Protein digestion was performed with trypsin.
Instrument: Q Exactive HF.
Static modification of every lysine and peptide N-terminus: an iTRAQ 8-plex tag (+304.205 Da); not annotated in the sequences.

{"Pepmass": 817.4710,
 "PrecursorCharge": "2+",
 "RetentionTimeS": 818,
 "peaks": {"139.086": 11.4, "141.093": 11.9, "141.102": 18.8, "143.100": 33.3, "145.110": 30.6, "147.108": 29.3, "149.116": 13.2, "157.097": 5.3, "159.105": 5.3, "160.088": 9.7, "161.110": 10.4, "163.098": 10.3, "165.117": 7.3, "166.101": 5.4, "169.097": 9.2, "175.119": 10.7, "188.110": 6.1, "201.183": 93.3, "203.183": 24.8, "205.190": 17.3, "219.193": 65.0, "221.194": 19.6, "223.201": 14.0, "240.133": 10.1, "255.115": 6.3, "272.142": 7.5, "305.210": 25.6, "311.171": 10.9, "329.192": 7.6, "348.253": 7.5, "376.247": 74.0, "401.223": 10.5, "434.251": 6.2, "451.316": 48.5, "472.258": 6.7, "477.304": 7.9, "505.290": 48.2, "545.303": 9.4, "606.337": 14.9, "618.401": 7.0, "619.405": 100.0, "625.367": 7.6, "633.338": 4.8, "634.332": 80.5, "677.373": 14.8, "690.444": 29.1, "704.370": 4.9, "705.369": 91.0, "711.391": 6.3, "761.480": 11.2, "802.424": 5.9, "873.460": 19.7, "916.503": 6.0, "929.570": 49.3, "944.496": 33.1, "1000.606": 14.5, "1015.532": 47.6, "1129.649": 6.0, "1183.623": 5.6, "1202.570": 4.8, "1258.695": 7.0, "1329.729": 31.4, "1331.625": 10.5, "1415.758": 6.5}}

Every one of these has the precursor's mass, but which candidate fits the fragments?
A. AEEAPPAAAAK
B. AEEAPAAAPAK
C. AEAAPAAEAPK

AEEAPAAAPAK, choice B.

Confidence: 0.99
Peak identities:
451.32: y1+
619.41: y3+
690.44: y4+
761.48: y5+
929.57: y7+
1000.61: y8+
1129.65: y9+
1258.70: y10+
376.25: b1+
505.29: b2+
634.33: b3+
705.37: b4+
802.42: b5+
873.46: b6+
944.50: b7+
1015.53: b8+
1183.62: b10+
348.25: a1+
606.34: a3+
677.37: a4+
916.50: a7+
141.10: internal-AP-CO
169.10: internal-AP
240.13: internal-APA
311.17: internal-APAA
305.21: cleaved tag